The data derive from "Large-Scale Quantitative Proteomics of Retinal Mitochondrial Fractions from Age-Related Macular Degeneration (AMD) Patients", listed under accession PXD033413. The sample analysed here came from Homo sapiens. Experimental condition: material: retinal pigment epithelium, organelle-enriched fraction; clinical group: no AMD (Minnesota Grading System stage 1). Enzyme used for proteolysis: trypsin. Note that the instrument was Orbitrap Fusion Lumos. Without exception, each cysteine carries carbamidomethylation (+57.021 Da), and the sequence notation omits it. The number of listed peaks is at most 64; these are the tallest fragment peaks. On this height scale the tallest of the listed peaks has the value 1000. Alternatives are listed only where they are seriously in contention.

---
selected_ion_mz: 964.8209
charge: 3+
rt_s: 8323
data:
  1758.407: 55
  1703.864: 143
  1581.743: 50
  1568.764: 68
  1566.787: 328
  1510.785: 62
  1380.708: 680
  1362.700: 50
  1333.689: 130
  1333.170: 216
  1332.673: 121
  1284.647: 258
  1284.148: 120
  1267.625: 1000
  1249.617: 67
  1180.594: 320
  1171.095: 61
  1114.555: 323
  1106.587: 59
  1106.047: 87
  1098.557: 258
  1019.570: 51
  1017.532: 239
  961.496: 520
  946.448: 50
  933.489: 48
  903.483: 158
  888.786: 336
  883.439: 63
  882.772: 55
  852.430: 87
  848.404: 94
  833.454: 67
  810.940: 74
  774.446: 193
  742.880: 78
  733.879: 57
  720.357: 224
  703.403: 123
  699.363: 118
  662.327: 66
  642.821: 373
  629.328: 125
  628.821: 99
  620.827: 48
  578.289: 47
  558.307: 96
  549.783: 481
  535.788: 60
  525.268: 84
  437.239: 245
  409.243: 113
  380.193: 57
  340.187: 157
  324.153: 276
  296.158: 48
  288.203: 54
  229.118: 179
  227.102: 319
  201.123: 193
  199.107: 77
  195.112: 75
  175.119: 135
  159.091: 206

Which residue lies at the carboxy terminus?
Arginine, R.

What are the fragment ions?
y1 +R 175.12
y2 +L 288.20
y6 703.40
y7 +A 774.45
y8 +E 903.48
y9 +N 1017.53
y10 +Y 1180.59
y11 +S 1267.63
y12 +I 1380.71
y13 +W 1566.79
y14 2+ +H 852.43
y19 2+ 1114.56
y20 2+ +L 1171.10
y22 2+ +PE 1284.15
y23 2+ +P 1332.67
y23 3+ 888.79
b2 +VE 229.12
y11-H2O 1249.62
y12-H2O 1362.70
y19-NH3 2+ 1106.05
a2 201.12
internal PP 195.11
internal EP-CO 199.11
internal EP 227.10
internal EPP 324.15
internal PEL 340.19
internal PPEL 437.24
internal PADLQ 525.27
internal PADLQH 662.33
W immonium 159.09
y22 2+ isotope 1284.65
y23 2+ isotope 1333.17

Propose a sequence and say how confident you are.
VEPPELPADLQHWISYNEASSQLLR
Estimated confidence: almost certain
Runners-up: none close